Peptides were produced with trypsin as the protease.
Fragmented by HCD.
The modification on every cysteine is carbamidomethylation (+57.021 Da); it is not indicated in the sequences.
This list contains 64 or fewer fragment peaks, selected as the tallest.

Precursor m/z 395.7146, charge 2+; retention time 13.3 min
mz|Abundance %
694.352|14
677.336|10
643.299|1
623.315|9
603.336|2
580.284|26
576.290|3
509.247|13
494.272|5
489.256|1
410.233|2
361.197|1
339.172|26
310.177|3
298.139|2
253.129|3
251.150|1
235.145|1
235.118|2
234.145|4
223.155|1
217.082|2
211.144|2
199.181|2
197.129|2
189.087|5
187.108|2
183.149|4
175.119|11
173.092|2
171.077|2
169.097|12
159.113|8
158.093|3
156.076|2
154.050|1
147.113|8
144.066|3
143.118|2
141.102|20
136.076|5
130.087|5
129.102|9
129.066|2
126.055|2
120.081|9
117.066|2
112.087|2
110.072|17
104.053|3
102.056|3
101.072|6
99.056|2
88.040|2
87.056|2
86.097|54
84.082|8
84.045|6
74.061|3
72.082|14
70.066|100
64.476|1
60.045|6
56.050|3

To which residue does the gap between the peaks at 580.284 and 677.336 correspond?
They sit 97.052 apart, and that matches proline (P) (residue mass 97.053).

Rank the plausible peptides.
LPAGNYR
Reliability: strong

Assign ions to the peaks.
imm P	70.066
imm L/I	86.097
imm N	87.056
int(AG-CO)	101.072
imm R-NH3	112.087
int(AG)	129.066
imm Y	136.076
int(PA-CO)	141.102
y1-NH3	158.093
int(PA)	169.097
y1	175.119
a2	183.149
b2	211.144
y6^2	339.172
y4	509.247
y5	580.284
y6	677.336